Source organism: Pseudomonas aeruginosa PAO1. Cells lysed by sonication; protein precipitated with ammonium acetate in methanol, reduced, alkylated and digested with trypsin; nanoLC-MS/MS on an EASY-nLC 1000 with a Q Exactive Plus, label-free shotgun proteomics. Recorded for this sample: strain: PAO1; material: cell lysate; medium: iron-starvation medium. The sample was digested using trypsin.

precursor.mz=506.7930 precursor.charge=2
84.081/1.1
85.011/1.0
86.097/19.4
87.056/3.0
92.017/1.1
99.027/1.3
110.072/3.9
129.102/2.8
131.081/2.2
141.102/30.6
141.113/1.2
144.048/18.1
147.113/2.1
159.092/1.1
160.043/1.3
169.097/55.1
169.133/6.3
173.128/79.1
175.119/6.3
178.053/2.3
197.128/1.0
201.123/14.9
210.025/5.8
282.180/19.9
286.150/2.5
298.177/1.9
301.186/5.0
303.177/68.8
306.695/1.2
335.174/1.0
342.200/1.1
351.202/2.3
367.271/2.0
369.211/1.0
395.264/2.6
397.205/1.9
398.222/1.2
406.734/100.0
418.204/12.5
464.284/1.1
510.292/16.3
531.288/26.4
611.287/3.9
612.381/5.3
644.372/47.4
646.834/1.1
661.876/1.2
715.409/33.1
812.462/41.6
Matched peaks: y1 (175.12), y2 (303.18), y3 (418.20), y4 (531.29), y5 (644.37), y6 (715.41), y7 (812.46), y7(2+) (406.73), b2 (201.12), b3 (298.18), b4 (369.21), y2-17 (286.15), y7-17(2+) (398.22), b4-18 (351.20), b5-18 (464.28), a2 (173.13), PA-28 internal (141.10), PA internal (169.10), LPA internal (282.18), LLD internal (342.20), LPAL internal (395.26), PALLD internal (510.29), imm L/I (86.10)
Plausible peptides:
1. SLPALLDQR (high, 99%)
Formula: C44H77N13O14 | Calculated monoisotopic mass: 1011.5713 Da | Error: +0.2 ppm | Intensity explained: 88% | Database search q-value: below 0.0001 | Protein: Uncharacterized protein (PA0660, Q9I5R1) | Position in protein: 2-10 | Species: Pseudomonas aeruginosa | Observed mass: 1011.571 Da